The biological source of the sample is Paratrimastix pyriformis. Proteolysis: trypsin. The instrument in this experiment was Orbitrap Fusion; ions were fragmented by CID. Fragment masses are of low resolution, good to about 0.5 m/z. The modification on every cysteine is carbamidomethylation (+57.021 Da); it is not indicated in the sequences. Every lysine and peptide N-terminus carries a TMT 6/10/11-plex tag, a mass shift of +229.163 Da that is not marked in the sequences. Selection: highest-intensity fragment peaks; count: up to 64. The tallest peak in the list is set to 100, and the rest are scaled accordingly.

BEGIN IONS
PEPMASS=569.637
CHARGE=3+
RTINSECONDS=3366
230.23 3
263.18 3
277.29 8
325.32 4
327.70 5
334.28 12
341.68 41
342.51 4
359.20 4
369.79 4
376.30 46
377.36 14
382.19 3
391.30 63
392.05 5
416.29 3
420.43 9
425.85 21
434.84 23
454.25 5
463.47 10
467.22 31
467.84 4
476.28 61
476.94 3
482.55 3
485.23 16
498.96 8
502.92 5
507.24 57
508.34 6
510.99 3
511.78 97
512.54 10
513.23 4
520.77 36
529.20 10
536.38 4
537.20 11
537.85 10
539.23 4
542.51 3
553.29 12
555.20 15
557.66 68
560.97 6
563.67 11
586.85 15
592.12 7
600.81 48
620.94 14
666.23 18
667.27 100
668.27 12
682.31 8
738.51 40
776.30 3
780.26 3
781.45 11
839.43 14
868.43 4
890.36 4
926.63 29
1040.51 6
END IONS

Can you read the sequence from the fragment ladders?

At charge 3+, a precursor m/z of 569.637 gives a neutral mass of 1705.889 Da.

y ladder, read from the C-terminal end, beginning with water plus a proton (19.018):
y1 376.30: +357.28 = K(+229.16)
y2 507.24: +130.94 = M
y3 667.27: +160.03 = C(+57.02)
y4 738.51: +71.24 = A
y5 839.43: +100.92 = T
y6 926.63: +87.20 = S
Remainder from the last y ion to MH+: 780.27 = a gap, not read here

In the b series, reading runs from the N-terminus and begins at a proton (1.007):
b? 416.29: +415.28 = possibly W, or A + D, or E + G, or S + V, after taking off the terminal +229.16
b? 553.29: +137.00 = H
b? 682.31: +129.02 = E
b? 781.45: +99.14 = V
b? 868.43: +86.98 = S
b? 1040.51: +172.08 = possibly A + T, or D + G
Subtract the last b ion from the whole peptide (MH+, less water): 648.38 = a gap, not read here

Combined: <415.28>HEVSTACMK. These steps give only the mass of each gap.

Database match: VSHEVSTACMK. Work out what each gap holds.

Gap 415.28 -> [+229.1629]-VS (415.263)
Its calculated mass is 1705.890 Da, and the precursor gives 1705.889.

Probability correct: 99%
Peaks accounted for:
376.30  y1+
507.24  y2+
667.27  y3+
334.28  y3++
738.51  y4+
369.79  y4++
839.43  y5+
420.43  y5++
926.63  y6+
513.23  y7++
416.29  b2+
553.29  b3+
277.29  b3++
682.31  b4+
341.68  b4++
781.45  b5+
391.30  b5++
868.43  b6+
434.84  b6++
485.23  b7++
1040.51  b8+
520.77  b8++
600.81  b9++
666.23  b10++
359.20  y1-NH3+
476.28  b7-H2O++
511.78  b8-H2O++
563.67  prec-H2O+++
377.36  y1+ iso1
508.34  y2+ iso1
668.27  y3+ iso1